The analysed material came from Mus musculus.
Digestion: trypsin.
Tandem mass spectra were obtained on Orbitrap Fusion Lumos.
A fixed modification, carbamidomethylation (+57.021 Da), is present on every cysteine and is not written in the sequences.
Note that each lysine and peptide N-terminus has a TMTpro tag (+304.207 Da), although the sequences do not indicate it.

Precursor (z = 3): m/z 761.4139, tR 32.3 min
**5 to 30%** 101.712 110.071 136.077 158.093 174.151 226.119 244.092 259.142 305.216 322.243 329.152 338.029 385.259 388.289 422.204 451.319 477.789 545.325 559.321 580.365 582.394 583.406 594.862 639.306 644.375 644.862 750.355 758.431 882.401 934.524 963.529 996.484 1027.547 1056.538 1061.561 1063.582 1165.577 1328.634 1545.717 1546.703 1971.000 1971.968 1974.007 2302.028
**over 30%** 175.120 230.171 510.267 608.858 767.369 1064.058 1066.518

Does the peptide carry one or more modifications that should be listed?
No modification to report.

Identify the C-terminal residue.
R = arginine.

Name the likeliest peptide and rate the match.
KGCYVALDQEAYTR (0.99)

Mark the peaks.
175.12 is y1; 510.27 is y4; 639.31 is y5; 767.37 is y6; 882.40 is y7; 1066.52 is y9; 1165.58 is y10; 1328.63 is y11; 1545.72 is y13; 477.79 is b3²⁺; 559.32 is b4²⁺; 608.86 is b5²⁺; 644.38 is b6²⁺; 758.43 is b8²⁺; 158.09 is y1-NH3; 259.14 is y2-NH3; 422.20 is y3-NH3; 750.36 is y6-NH3; 244.09 is internal DQ; 136.08 is immonium Y; 305.22 is whole tag